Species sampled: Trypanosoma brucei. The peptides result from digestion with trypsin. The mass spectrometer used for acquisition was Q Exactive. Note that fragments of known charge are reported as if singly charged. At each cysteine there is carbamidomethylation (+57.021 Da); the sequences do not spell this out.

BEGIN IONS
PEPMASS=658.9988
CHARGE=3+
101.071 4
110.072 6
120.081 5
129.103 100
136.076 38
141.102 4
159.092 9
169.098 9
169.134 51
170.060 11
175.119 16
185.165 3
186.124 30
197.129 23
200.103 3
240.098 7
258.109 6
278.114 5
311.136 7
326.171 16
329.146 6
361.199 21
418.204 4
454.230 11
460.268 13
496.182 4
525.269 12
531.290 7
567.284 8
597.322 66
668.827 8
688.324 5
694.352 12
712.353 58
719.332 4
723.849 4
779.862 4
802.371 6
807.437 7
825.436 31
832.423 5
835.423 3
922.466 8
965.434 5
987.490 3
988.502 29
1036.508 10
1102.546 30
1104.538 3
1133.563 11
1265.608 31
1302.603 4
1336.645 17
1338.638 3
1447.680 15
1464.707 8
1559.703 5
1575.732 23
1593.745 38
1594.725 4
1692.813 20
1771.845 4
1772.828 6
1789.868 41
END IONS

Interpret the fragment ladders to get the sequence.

In neutral form, the 3+ precursor at m/z 658.9988 has a mass of 1973.975 Da.

y ions: C-terminus first, starting mass water plus a proton (19.018):
y1 175.119: +156.101 = R
y2 361.199: +186.080 = W
y3 460.268: +99.069 = V
y4 597.322: +137.054 = H
y5 712.353: +115.031 = D
y6 825.436: +113.083 = L/I
y7 988.502: +163.066 = Y
y8 1102.546: +114.044 = N
y9 1265.608: +163.062 = Y
y10 1336.645: +71.037 = A
y11 1464.707: +128.062 = Q
y12 1593.745: +129.038 = E
y13 1692.813: +99.068 = V
y14 1789.868: +97.055 = P
From the final y ion to the whole peptide (MH+): 185.11 = a mass that would fit G + K

b series, read from the N-terminus, beginning at a proton (1.007):
b2 186.124: +185.117 = a mass that would fit G + K
b? 987.490: +801.366 = an unassigned stretch

That gives {185.117}PVEQAYNYLDHVWR; these steps do not settle the rest. Mass does not tell L from I, so L stands for either.

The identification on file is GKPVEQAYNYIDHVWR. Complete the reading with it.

185.117 Da is GK, whose residues add up to 185.116.
Whole peptide: calculated 1973.975 Da, measured 1973.975.

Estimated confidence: 0.99
Peaks accounted for: 101.07 (immonium Q), 110.07 (immonium H), 136.08 (immonium Y), 159.09 (immonium W), 169.10 (b2-NH3), 169.13 (internal PV-CO), 175.12 (y1), 186.12 (b2), 197.13 (internal PV), 200.10 (internal QA), 240.10 (internal EQ-H2O), 258.11 (internal EQ), 278.11 (internal YN), 311.14 (internal EQA-H2O), 326.17 (internal PVE), 329.15 (internal EQA), 361.20 (y2), 454.23 (internal PVEQ), 460.27 (y3), 525.27 (internal PVEQA), 597.32 (y4), 668.83 (y10²⁺), 712.35 (y5), 723.85 (y11-H2O²⁺), 825.44 (y6), 987.49 (b9), 988.50 (y7), 1102.55 (y8), 1265.61 (y9), 1336.65 (y10), 1447.68 (y11-NH3), 1464.71 (y11), 1575.73 (y12-H2O), 1593.75 (y12), 1692.81 (y13), 1771.85 (y14-H2O), 1772.83 (y14-NH3), 1789.87 (y14)